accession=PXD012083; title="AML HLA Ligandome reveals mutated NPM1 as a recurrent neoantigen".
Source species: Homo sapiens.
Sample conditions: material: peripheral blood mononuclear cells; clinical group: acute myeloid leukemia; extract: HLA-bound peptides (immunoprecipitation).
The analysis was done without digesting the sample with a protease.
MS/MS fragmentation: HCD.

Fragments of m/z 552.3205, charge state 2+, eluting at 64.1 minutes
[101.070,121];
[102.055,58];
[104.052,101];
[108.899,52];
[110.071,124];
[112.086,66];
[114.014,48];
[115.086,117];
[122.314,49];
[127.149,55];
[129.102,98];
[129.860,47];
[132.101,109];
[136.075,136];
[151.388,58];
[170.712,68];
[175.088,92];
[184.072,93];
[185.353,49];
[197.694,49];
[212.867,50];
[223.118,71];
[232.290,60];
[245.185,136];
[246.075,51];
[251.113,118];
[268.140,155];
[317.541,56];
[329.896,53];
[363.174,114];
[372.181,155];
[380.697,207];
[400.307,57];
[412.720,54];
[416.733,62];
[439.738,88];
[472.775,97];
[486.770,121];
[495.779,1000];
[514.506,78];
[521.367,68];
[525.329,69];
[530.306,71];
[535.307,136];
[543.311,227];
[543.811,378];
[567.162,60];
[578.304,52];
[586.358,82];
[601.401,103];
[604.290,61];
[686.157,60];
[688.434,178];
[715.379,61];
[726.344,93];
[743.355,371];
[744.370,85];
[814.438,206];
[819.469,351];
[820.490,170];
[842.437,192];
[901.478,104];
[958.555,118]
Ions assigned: 132.101 [y1+], 245.185 [y2+], 601.401 [y5+], 688.434 [y6+], 819.469 [y7+], 604.290 [b5+], 380.697 [b6++], 486.770 [b8++], 958.555 [y8-NH3+], 268.140 [b2-NH3+], 743.355 [b6-NH3+], 372.181 [b6-NH3++], 842.437 [b7-NH3+], 101.070 [a1+], 543.311 [p-H2O++], 543.811 [p-NH3++], 104.052 [immonium M], 112.086 [immonium R-NH3]
Candidate: QRMSTRVLL
Assignment confidence: confident
Modified residues: none
Chemical formula: C46H86N16O13S
Mass error: -1.5 ppm
Cleavages seen: 7 of 8
Protein match: Eukaryotic translation initiation factor 3 subunit A (EIF3A, Q14152)
Residues: 316-324
Taxon: Homo sapiens
Neutral mass: 1102.626 Da
Stretches of unproven order: Q1-R2